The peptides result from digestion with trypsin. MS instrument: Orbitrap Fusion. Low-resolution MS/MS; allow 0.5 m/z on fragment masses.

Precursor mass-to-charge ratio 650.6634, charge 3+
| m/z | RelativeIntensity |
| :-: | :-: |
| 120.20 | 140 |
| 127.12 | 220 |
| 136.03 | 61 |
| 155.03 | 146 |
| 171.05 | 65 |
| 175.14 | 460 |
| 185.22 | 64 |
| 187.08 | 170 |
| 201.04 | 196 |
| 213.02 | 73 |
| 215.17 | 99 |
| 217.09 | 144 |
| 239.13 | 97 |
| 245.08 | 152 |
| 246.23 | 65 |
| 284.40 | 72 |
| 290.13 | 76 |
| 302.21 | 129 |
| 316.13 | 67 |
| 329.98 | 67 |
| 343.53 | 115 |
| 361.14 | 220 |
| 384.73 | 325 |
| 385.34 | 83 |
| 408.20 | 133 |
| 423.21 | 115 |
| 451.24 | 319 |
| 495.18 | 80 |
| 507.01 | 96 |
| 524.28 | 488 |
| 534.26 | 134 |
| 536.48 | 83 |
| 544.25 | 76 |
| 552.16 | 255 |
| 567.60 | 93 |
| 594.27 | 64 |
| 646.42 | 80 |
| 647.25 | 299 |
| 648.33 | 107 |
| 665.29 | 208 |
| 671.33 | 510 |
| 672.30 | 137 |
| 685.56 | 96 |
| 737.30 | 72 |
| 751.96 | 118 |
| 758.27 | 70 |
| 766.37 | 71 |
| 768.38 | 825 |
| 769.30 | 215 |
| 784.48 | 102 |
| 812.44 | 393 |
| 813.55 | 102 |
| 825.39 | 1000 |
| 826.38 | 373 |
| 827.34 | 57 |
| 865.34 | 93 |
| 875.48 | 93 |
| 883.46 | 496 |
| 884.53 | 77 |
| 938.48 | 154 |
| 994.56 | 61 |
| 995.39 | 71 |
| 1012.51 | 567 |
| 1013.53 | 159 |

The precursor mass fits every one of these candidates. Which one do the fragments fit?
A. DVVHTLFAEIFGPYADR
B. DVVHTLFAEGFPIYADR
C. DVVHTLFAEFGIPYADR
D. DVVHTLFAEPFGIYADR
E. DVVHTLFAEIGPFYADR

Which one? E, DVVHTLFAEIGPFYADR. Matches (b and y ions) = 15 for A, 14 for B, 14 for C, 14 for D and 18 for E.

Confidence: 99%
Assigned peaks:
F immonium 120.20
Y immonium 136.03
y1 175.14
a2 187.08
b2 215.17
y2 290.13
y3 361.14
y6^2 384.73
a4 423.21
b4 451.24
b9^2 507.01
y4 524.28
y9^2 or b5-18 534.26
b5 552.16
b6 665.29
y5 671.33
y5+i 672.30
y6 768.38
y6+i 769.30
a7 784.48
b7 812.44
b7+i 813.55
y7 825.39
y7+i 826.38
b8 883.46
b8+i 884.53
y8 938.48
b9-18 994.56
b9 1012.51
b9+i 1013.53